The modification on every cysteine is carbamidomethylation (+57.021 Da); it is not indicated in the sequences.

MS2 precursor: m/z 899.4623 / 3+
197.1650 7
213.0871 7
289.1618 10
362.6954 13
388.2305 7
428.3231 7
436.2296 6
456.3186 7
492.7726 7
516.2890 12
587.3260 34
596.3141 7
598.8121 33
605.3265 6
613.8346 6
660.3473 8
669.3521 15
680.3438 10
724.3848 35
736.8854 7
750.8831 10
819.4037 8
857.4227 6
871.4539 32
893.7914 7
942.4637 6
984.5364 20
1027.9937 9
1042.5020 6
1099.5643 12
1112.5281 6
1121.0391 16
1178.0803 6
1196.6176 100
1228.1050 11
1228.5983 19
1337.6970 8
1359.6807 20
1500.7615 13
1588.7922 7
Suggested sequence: KITIWGNHSATQYPDIFHAQVGGR (99%)
PTMs: none
Elemental formula: C122H182N36O34
Error: +1.2 ppm
Matched intensity: 92%
From protein: Malate dehydrogenase (mdh, Q0RE66)
Protein's organism: Frankia alni
Precursor neutral mass: 2695.365 Da
Order not shown by the fragments: K1-I2, T3-I4, G6-N7, H8-A10, G22-R24
Fragment annotation:
197.1650 7 ?
213.0871 7 int PD
289.1618 10 y3
362.6954 13 y7(2+)
388.2305 7 y4
428.3231 7 a4
436.2296 6 y8(2+)
456.3186 7 b4
492.7726 7 y9(2+)
516.2890 12 y5
587.3260 34 y6
596.3141 7 b11-H2O(2+)
598.8121 33 y11(2+)
605.3265 6 b11(2+)
613.8346 6 ?
660.3473 8 b12-H2O(2+)
669.3521 15 b12(2+)
680.3438 10 y12(2+)
724.3848 35 y7
736.8854 7 ?
750.8831 10 b13(2+)
819.4037 8 ?
857.4227 6 ?
871.4539 32 y8
893.7914 7 precursor-NH3(3+)
942.4637 6 y17(2+)
984.5364 20 y9
1027.9937 9 y19(2+)
1042.5020 6 ?
1099.5643 12 y10
1112.5281 6 y20-NH3(2+)
1121.0391 16 y20(2+)
1178.0803 6 ?
1196.6176 100 y11
1228.1050 11 y22(2+)
1228.5983 19 y22(2+) 13C
1337.6970 8 b12
1359.6807 20 y12
1500.7615 13 b13
1588.7922 7 y14

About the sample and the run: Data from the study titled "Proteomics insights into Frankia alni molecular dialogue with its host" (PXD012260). Taxonomy: Frankia alni ACN14a. Recorded for this sample: strain: ACN14a. Proteins were proteolysed with trypsin. For these measurements the instrument was Q Exactive.